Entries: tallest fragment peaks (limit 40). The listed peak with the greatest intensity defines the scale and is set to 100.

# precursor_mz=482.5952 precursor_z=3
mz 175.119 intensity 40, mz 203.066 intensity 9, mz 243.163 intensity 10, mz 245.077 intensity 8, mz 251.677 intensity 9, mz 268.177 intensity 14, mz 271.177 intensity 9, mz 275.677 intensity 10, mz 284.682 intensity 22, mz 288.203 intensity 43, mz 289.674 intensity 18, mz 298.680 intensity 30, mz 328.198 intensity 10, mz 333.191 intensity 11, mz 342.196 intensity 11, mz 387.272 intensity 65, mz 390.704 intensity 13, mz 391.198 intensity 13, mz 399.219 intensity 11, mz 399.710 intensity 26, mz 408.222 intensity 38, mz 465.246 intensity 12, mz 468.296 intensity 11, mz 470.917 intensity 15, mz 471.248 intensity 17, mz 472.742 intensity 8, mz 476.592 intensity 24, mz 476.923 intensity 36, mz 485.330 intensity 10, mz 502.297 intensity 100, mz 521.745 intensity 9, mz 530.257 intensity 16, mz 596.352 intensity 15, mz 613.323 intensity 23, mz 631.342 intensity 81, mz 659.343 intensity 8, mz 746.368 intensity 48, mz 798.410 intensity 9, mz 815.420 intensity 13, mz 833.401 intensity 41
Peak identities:
y1+ 175.119
y2+ 288.203
y3+ 387.272
y4+ 502.297
y5+ 631.342
y6+ 746.368
y7+ 833.401
y11++ 659.343
b4++ 243.163
b7++ 408.222
b8++ 472.742
b9++ 530.257
y2-NH3+ 271.177
b2-NH3+ 268.177
b4-NH3+ 468.296
b5-NH3+ 596.352
b5-NH3++ 298.680
b6-NH3++ 342.196
b7-NH3+ 798.410
b7-H2O++ 399.219
b7-NH3++ 399.710
b9-NH3++ 521.745
prec-H2O+++ 476.592
prec-NH3+++ 476.923
int SD 203.066
int DE 245.077
Rank 1: KRLSQSDEDVIR, probability 99%
Elemental formula: C59H104N20O22 | Calculated monoisotopic mass: 1444.7634 Da | Bonds covered: 9 of 11 | Observed mass: 1444.764 Da | Order not fixed by the main ion series: R2-S4

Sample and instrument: Conditions of this sample: run type: standard. MS2 fragmentation method: HCD. The sample consists of synthetic peptides.